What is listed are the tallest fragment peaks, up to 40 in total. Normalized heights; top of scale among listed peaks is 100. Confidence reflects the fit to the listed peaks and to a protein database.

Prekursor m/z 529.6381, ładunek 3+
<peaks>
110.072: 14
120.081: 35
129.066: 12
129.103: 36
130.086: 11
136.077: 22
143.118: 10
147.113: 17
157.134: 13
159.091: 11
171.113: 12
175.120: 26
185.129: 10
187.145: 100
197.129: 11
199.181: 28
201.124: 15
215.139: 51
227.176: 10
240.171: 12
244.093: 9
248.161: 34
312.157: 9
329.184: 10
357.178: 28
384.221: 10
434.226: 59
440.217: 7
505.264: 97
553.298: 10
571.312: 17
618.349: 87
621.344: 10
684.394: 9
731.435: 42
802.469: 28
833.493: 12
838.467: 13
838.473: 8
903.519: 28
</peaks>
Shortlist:
1. TLLGADLTALLAGETK: 0.50
2. TLLGADITALLAGETK: 0.50
Observed mass: 1585.892 Da
Matched peaks, taking the likeliest candidate: 129.066 int(GA) | 129.103 y1-H2O | 130.086 y1-NH3 | 143.118 int(LG-CO) | 147.113 y1 | 157.134 int(AL-CO) | 171.113 int(LG) | 185.129 int(AL) | 187.145 a2 | 197.129 b2-H2O | 199.181 int(LL-CO) | 215.139 b2 | 227.176 int(LL) | 244.093 int(GAD) | 248.161 y2 | 357.178 int(LGAD) | 434.226 y4 | 505.264 y5 | 553.298 b6-H2O | 571.312 b6 | 618.349 y6 | 621.344 y13-H2O^2 | 684.394 b7 | 731.435 y7 | 802.469 y8 | 838.467 b9-H2O | 903.519 y9

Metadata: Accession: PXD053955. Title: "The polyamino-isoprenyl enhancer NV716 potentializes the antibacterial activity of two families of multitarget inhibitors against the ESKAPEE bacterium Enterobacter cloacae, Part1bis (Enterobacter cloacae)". The sample analysed here came from Enterobacter cloacae. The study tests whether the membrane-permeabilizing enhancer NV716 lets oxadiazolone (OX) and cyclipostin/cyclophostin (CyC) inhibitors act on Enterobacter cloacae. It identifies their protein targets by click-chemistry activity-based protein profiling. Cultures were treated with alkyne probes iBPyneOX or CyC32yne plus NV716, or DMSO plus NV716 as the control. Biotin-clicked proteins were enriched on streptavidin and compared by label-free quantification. The protease here was trypsin. MS used: Q Exactive Plus. Fragment m/z values are singly charged equivalents where a charge could be assigned, and as recorded otherwise.